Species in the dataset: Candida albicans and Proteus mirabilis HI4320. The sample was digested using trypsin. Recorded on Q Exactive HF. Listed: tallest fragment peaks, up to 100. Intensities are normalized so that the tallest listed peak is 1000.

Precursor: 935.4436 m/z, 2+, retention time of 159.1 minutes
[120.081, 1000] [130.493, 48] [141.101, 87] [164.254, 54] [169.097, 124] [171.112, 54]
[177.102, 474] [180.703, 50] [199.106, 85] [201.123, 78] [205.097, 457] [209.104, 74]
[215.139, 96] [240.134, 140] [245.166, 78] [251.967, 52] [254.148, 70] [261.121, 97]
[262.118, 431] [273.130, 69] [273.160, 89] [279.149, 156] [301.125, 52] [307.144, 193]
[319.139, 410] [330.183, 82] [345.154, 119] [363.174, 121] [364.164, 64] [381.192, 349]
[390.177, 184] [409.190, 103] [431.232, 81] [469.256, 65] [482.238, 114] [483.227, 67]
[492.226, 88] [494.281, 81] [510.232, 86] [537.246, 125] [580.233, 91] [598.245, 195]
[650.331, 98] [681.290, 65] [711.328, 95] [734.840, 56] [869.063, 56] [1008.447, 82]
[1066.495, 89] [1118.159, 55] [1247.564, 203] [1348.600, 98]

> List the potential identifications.
GFGFITPAAGGEDIFAHY
Estimated confidence: confident, 99%

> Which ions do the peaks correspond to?
319.14 y2; 390.18 y3; 537.25 y4; 650.33 y5; 1008.45 y9; 1247.56 y12; 1348.60 y13; 205.10 b2; 262.12 b3; 409.19 b4; 177.10 a2; 381.19 a4; 141.10 internal PA-CO; 169.10 internal PA; 171.11 internal TP-CO; 199.11 internal TP; 209.10 internal AH; 215.14 internal IT; 240.13 internal PAA; 469.26 internal IFAH; 120.08 imm F

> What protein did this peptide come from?
Cold shock-like protein CspD (cspD, B4EV81, Proteus mirabilis), residues 14 to 31.

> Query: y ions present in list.
y2, y3, y4, y5, y9, y12 and y13.

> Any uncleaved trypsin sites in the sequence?
Missed sites: 0.

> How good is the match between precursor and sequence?
Theoretical m/z 935.4440; mass error -0.4 ppm.